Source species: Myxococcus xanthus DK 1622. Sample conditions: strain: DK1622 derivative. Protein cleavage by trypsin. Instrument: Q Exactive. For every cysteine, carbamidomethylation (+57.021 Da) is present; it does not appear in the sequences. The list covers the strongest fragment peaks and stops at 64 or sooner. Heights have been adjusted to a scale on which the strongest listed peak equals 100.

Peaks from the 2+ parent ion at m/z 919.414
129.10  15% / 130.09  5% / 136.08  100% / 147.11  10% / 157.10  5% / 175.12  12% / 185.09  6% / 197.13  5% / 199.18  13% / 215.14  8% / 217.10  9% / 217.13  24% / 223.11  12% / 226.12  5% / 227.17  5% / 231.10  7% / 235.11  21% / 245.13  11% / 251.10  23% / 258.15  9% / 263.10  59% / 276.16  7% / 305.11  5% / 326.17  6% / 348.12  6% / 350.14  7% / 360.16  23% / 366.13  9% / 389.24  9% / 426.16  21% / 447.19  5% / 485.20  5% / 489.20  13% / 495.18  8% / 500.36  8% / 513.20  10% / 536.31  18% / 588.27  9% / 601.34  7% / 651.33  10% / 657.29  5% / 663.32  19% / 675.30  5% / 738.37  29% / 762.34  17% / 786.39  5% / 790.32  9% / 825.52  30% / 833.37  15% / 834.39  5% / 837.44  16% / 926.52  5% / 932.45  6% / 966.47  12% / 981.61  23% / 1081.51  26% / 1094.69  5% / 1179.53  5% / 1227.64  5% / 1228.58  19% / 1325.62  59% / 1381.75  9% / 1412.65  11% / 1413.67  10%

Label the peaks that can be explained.
136.08  immonium Y
1325.62  y11
263.10  b2
738.37  y6
1081.51  y9
217.13  PF-CO internal
251.10  YS internal
360.16  PFD internal
426.16  b3
235.11  a2
663.32  y11²⁺
1228.58  y10
536.31  y4
837.44  y7
129.10  y1-H2O
489.20  PFDE internal
966.47  y8
223.11  YS-CO internal
1412.65  y12
245.13  PF internal
147.11  y1
513.20  b4
651.33  y5
258.15  y2-H2O
366.13  DYS internal
389.24  y3
588.27  PFDEV internal
495.18  b4-H2O
276.16  y2
350.14  SDF internal
185.09  SP internal
348.12  DYS-H2O internal
447.19  SPFD internal
675.30  PFDEVS internal
157.10  SP-CO internal
485.20  a4
130.09  y1-NH3

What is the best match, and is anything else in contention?
FDYSPFDEVSDFLEK
Estimated probability: 0.99
Alternatives: -
Further peaks fit a co-eluting peptide: RAPYLPLDFQAEFFQVAPAGMCAR (3+), giving y1 175.12, b5 601.34, y7 762.34, y8 833.37, b8 926.52, y9 932.45